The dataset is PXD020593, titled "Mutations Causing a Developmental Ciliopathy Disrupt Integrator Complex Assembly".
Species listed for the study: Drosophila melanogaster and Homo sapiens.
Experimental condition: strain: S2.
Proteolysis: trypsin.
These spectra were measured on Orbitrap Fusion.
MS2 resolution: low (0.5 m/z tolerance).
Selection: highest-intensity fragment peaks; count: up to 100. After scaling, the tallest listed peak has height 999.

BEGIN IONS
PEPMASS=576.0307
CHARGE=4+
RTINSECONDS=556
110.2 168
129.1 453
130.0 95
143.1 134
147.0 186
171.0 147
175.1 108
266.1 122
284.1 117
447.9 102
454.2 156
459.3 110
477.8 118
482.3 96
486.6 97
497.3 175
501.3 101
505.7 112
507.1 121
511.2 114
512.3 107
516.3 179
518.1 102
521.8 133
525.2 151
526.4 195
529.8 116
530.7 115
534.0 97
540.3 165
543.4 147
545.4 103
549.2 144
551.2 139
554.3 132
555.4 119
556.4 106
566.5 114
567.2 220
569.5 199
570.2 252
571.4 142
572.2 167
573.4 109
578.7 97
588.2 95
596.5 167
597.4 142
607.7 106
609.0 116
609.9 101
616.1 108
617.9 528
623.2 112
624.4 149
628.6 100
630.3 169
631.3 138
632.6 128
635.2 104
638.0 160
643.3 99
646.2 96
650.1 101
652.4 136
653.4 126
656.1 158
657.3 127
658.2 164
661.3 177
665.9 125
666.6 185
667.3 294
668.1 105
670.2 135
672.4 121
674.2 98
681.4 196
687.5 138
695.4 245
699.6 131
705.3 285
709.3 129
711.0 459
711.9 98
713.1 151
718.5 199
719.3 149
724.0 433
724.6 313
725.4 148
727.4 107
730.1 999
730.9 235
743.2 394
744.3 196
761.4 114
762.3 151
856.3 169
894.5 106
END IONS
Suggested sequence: LGNQTHQNSSPSGHISSDVAHK 0.99
Mods: none; Formula: C94H149N33O35; Monoisotopic mass: 2300.0894 Da; Mass error: +1.9 ppm; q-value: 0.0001; Source protein: G/T mismatch-specific thymine DNA glycosylase (Tdg, Q9V4D8); Residues: 1419-1440; Order not fixed by the main ion series: N3-T5, H6-S9, P11-H14, S16-D18, V19-A20
Peak identities:
mz,ion
147.0,y1
284.1,y2
454.2,y4
743.2,y7
856.3,y8
617.9,y12^2
661.3,y13^2
894.5,y17^2
711.0,y20^3
730.1,y21^3
171.0,b2
129.1,y1-H2O
569.5,y11^2 or y5
744.3,y7 13C